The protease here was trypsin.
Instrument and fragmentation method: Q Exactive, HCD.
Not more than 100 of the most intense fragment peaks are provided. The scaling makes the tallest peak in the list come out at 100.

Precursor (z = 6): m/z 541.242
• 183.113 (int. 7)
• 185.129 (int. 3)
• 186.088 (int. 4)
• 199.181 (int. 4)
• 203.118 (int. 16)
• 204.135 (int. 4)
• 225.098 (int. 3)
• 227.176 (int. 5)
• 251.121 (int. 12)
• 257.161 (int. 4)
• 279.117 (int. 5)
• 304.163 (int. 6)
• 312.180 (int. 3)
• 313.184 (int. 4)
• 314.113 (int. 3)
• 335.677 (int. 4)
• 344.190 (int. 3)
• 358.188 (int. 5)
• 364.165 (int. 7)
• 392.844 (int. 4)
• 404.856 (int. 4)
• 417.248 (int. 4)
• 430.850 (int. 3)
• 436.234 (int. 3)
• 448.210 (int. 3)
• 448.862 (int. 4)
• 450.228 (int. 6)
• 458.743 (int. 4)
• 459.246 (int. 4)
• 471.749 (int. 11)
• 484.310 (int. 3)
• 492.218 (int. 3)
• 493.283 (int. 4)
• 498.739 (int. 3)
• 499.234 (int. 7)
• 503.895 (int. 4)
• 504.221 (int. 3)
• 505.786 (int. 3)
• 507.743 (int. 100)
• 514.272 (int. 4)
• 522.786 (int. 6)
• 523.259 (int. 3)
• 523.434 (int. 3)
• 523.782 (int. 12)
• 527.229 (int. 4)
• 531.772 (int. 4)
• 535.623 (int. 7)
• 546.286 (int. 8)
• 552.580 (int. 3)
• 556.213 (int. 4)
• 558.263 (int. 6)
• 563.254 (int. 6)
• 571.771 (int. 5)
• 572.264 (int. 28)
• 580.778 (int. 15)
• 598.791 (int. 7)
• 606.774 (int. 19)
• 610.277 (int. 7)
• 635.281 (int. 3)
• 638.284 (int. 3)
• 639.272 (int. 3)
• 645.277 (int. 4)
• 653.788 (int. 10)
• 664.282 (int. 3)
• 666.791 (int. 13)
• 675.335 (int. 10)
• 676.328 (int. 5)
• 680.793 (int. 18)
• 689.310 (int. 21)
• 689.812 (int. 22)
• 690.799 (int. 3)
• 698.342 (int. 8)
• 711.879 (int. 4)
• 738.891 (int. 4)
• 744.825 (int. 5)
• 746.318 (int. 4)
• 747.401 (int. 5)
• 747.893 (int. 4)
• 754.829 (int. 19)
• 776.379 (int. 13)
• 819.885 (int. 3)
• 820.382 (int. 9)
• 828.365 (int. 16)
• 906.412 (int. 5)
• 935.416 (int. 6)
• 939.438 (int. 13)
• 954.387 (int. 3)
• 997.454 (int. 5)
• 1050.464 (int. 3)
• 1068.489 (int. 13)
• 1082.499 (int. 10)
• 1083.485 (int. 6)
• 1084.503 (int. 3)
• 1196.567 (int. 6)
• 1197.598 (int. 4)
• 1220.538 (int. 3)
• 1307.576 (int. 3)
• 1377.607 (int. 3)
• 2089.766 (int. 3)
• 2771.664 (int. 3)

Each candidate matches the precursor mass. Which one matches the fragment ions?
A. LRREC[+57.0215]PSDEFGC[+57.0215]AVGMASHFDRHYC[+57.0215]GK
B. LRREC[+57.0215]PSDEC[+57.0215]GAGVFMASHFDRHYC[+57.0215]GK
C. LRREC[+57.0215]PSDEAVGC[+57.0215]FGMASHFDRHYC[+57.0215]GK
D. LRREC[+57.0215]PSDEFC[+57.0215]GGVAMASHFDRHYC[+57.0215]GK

Candidate B: LRREC[+57.0215]PSDEC[+57.0215]GAGVFMASHFDRHYC[+57.0215]GK. A count of matched b and y ions gives 17 for A, 22 for B, 17 for C and 17 for D.

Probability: 0.99
Peak assignments:
204.14  y2
364.17  y3
527.23  y4
664.28  y5
820.38  y6
935.42  y7
1082.50  y8
610.28  y9(2+)
653.79  y10(2+)
1377.61  y11
689.31  y11(2+)
754.83  y12(2+)
828.37  y13(2+)
552.58  y13(3+)
906.41  y15(2+)
1050.46  y18(2+)
358.19  b5(2+)
450.23  b7(2+)
507.74  b8(2+)
572.26  b9(2+)
680.79  b11(2+)
744.83  b13(2+)
645.28  y10-17(2+)
746.32  y12-17(2+)
698.34  b5-17
997.45  b8-17
498.74  b8-18(2+)
499.23  b8-17(2+)
563.25  b9-18(2+)
186.09  internal GAG
225.10  internal SH
251.12  internal FM-28
279.12  internal FM
304.16  internal GVF
689.81  y11(2+) 13C